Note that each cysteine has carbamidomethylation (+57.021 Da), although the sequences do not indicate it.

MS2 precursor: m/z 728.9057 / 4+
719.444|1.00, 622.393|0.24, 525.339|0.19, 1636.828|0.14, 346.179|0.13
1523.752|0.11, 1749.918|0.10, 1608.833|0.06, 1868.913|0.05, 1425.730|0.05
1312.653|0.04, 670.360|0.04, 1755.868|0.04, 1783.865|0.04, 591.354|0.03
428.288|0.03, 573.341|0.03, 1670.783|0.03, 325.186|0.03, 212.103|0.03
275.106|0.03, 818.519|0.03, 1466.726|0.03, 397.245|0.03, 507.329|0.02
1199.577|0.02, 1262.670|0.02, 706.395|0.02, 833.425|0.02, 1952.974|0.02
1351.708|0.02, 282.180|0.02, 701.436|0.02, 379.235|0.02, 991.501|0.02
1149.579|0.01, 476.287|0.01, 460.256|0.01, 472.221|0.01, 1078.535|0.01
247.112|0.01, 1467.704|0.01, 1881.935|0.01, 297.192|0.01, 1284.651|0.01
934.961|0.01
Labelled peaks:
| m/z | ion |
|---|---|
| 428.288 | y4+ |
| 525.339 | y5+ |
| 622.393 | y6+ |
| 719.444 | y7+ |
| 818.519 | y8+ |
| 346.179 | b3+ |
| 670.360 | b6+ |
| 833.425 | b7+ |
| 991.501 | b9+ |
| 1868.913 | b18+ |
| 934.961 | b18++ |
| 282.180 | b3-CH4SO+ |
| 379.235 | b4-CH4SO+ |
| 212.103 | int(PN) |
| 247.112 | int(VM[Oxidation]) |
| 325.186 | int(PNI) |
| 460.256 | int(PPPPA) |
| 472.221 | int(M[Oxidation]PNI) |
| 476.287 | int(PPPAL) |
| 573.341 | int(PPPPAL) |
Candidate: VVM[Oxidation]PNIYASN[Deamidated]GLIHAVDGILVPPPPALK - 0.70
Precursor neutral mass: 2911.594 Da

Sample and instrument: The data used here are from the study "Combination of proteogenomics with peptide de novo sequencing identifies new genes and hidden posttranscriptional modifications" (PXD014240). Sample species: Sordaria macrospora. Conditions of this sample: strain: R19027 (wild type); genotype: wild type; genome: PRJNA391581; material: mycelium; time: 7 days; medium: BMM liquid medium; method: trypsin digestion, pH 8. Enzymatic digestion was performed using trypsin.